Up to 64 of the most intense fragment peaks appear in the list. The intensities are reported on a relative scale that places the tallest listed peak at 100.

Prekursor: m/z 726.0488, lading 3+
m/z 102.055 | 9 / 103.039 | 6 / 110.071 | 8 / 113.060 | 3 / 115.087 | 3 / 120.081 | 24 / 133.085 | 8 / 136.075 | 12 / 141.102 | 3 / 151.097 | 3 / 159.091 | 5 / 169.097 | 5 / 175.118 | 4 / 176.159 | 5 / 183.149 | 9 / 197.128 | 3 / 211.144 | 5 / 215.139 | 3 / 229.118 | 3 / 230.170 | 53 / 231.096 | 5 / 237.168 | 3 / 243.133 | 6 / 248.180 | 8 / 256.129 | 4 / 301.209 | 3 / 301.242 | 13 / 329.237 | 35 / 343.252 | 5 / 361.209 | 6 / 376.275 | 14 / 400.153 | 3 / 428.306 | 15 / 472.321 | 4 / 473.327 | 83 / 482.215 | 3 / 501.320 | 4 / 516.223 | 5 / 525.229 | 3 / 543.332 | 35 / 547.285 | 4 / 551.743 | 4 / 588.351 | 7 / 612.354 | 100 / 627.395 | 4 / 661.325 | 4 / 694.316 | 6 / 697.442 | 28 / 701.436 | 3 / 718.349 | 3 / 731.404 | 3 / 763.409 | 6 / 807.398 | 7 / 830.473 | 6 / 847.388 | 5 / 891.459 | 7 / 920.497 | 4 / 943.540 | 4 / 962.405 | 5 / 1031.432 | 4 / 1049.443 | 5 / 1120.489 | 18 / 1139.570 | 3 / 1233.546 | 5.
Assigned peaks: y1 (376.275) | y2 (473.327) | y2++ (237.168) | y3 (588.351) | y4 (701.436) | y5 (830.473) | b1 (361.209) | b2 (547.285) | b3 (661.325) | b4 (718.349) | b5 (847.388) | b6 (962.405) | b7 (1049.443) | b8 (1120.489) | b9 (1233.546) | b7-H2O (1031.432) | immonium E (102.055) | immonium W (159.091) | intact tag (230.170)
Peptide: (tmt)-MWNGEDSALLELDPK(tmt) (almost certain)
PTMs: a TMT 6/10/11-plex tag on the N-terminus and a TMT 6/10/11-plex tag on K15
Elemental formula: C91[13C]8H156N20[15N]2O30S
Precursor error: -1.9 ppm
Protein match: VWFD domain-containing protein (A0A3Q2HF40)
Protein positions: 109-123
Protein's organism: Equus caballus
Cleavage: one end was not made by the enzyme

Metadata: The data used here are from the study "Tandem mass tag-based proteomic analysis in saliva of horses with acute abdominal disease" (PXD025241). The sample analysed here came from Equus caballus. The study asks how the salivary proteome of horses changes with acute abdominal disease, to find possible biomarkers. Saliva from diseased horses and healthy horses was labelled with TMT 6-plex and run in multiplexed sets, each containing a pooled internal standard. Sample conditions: material: saliva; mixed conditions: acute abdominal disease and healthy horses with pooled internal standard. For digestion, trypsin was used. Measurements were performed with Q Exactive Plus as the instrument.